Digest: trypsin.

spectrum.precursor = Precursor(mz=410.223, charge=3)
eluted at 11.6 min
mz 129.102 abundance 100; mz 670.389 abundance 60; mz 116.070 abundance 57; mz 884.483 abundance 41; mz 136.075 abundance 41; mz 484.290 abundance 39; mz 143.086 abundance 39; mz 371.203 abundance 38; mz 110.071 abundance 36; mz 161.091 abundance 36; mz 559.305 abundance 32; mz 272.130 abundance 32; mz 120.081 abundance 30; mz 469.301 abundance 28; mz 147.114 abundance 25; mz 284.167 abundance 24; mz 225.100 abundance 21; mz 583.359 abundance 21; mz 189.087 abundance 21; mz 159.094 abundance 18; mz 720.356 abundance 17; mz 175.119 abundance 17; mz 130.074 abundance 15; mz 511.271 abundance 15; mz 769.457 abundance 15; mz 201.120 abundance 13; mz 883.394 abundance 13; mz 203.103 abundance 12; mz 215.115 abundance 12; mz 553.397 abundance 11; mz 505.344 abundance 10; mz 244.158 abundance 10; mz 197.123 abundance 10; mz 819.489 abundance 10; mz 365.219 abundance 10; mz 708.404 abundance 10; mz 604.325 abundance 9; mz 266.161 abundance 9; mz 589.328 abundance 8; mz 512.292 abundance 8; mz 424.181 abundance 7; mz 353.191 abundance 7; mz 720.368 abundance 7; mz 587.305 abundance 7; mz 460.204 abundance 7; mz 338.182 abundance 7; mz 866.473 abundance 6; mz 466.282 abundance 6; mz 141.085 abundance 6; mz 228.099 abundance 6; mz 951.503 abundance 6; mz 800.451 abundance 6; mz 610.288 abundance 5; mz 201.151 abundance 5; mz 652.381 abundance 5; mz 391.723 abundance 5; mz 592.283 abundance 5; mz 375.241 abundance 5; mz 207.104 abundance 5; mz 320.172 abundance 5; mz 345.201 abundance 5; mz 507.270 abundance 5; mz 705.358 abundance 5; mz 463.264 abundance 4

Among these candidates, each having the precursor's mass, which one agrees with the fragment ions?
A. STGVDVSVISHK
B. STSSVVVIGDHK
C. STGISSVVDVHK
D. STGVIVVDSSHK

Candidate A.

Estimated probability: 0.99
Labelled peaks: y1-H2O (129.10) | y6 (670.39) | y8 (884.48) | y4 (484.29) | y3 (371.20) | imm H (110.07) | a2 (161.09) | y1 (147.11) | y5 (583.36) | b2 (189.09) | y7 (769.46) | y2-H2O (266.16) | y3-H2O (353.19) | b5 (460.20) | internal-ISH (338.18) | y8-H2O (866.47) | y4-H2O (466.28) | b3-H2O (228.10) | y6-H2O (652.38) | internal-ISH-H2O (320.17)